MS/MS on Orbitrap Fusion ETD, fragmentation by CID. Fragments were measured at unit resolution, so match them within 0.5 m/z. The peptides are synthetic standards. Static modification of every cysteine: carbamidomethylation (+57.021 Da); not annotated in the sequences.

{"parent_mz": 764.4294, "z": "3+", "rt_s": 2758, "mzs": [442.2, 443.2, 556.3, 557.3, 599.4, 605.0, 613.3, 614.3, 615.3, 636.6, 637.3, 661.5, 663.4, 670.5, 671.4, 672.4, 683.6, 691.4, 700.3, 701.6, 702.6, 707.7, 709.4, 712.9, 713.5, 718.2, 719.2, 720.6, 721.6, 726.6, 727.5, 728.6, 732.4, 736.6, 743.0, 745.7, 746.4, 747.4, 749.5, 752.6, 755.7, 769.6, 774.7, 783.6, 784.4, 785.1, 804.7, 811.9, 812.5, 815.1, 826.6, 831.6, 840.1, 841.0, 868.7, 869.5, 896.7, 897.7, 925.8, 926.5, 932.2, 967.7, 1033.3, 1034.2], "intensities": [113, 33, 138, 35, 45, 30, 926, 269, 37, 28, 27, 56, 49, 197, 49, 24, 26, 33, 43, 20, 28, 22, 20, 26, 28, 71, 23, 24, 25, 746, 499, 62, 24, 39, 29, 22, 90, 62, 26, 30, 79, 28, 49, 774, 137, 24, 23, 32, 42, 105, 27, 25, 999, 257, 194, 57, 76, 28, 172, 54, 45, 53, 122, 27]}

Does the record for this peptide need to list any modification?
Negative.

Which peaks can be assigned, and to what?
442.2 is y4 | 556.3 is y5 | 613.3 is y6 | 815.1 is y16++ | 1033.3 is y20++ | 663.4 is b6 | 670.5 is b13++ | 783.6 is b15++ | 840.1 is b16++ | 868.7 is b17++ | 925.8 is b18++ | 726.6 is y7 or b14++ | 443.2 is y4 M+1 | 557.3 is y5 M+1 | 614.3 is y6 M+1

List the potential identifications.
IIMAAYPAGHSVQLILGNPGLR
How sure: high, 99%
Lower-ranked matches: none in contention